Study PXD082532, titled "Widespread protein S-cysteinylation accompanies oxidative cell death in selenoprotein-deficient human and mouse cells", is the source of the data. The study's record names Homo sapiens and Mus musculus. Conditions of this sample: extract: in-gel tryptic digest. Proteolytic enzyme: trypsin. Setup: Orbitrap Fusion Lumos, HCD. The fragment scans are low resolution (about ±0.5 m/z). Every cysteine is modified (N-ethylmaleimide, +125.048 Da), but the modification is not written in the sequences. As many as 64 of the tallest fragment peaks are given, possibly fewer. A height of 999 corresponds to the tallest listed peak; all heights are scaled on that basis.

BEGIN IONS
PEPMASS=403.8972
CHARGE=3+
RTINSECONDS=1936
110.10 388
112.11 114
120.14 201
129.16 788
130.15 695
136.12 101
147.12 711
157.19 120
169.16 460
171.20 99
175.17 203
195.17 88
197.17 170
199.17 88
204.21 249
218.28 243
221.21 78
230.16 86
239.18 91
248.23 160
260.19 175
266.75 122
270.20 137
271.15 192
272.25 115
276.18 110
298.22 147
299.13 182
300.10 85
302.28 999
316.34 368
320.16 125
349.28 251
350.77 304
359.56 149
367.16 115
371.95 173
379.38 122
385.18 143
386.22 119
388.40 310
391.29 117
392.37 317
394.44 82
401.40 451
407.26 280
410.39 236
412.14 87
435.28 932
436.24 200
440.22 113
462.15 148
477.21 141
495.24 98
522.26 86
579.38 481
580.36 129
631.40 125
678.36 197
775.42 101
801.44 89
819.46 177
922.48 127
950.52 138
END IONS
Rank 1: (ac)-RVHPVSTMIK (strong, 85%)
Mods: acetylation on the N-terminus; Elemental formula: C53H92N16O14S; Monoisotopic mass: 1208.6700 Da; Mass error: -0.2 ppm; Share of listed intensity explained: 52%; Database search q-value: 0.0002; Order not shown by the fragments: S6-T7
Fragment assignments:
* 147.12 = y1
* 260.19 = y2
* 391.29 = y3
* 579.38 = y5
* 678.36 = y6
* 775.42 = y7
* 388.40 = y7 2+
* 199.17 = b1
* 298.22 = b2
* 435.28 = b3
* 218.28 = b3 2+
* 266.75 = b4 2+
* 631.40 = b5
* 316.34 = b5 2+
* 819.46 = b7
* 410.39 = b7 2+
* 950.52 = b8
* 129.16 = y1-H2O
* 350.77 = b6-H2O 2+
* 801.44 = b7-H2O
* 401.40 = b7-H2O 2+
* 171.20 = a1
* 270.20 = a2
* 407.26 = a3
* 110.10 = H immonium
* 436.24 = b3 isotope
* 580.36 = y5 isotope